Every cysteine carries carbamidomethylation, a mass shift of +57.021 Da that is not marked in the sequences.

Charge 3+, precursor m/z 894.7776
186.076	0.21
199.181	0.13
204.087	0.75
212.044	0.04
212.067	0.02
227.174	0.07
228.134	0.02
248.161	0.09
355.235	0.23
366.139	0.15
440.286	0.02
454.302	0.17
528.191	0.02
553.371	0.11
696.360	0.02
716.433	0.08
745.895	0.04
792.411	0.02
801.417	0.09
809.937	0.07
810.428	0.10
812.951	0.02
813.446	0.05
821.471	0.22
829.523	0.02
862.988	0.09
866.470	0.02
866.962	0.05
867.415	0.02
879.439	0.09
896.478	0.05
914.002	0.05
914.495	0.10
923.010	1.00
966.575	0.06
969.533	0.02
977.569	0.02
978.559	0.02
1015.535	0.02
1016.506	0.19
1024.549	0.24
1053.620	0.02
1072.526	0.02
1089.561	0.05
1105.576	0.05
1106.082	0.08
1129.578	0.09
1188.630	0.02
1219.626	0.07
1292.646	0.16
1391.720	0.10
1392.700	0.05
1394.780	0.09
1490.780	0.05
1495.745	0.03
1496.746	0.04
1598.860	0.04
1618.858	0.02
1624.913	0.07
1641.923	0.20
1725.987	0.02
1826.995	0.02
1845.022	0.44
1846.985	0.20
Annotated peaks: 248.161 is y2 +TK | 1089.561 is y9 | 1188.630 is y10 +V | 227.174 is b2 +LL | 355.235 is b3 +Q | 454.302 is b4 +V | 553.371 is b5 +V | 716.433 is b6 +Y | 829.523 is b7 +L | 966.575 is b8 +H | 1053.620 is b9 +S | 1394.780 is b12 +NNI | 1072.526 is y9-NH3 | 199.181 is a2 | 186.076 is HexNAc-H2O oxonium | 204.087 is HexNAc oxonium | 366.139 is HexHexNAc oxonium | 528.191 is Hex2HexNAc oxonium | 821.471 is Y0 2+ | 923.010 is Y1 2+ | 1024.549 is Y2 2+ | 1105.576 is Y3 2+ | 1641.923 is Y0 | 1845.022 is Y1 | 228.134 is QV internal | 440.286 is LQVV internal | 1106.082 is Y3 2+ isotope
Matches:
1) LLQVVYLHSNN(+1038.38)ITK as its M+2 isotope | 90%
Chemical formula: C115H190N22O50
Calculated mass: 2679.3001 Da
Explained intensity: 68%
Cleavages seen: 9 of 13
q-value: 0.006
Organism: Homo sapiens
Measured neutral mass: 2681.311 Da (M+2 peak)

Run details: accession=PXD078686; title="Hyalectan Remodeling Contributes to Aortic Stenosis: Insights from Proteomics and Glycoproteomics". This one is from Homo sapiens. The sample: material: aortic valve leaflet; extract: 4 M guanidine hydrochloride extract (core matrisome), deglycosylated. Protein digestion was performed with trypsin. How were the spectra acquired? On Q Exactive HF, using HCD.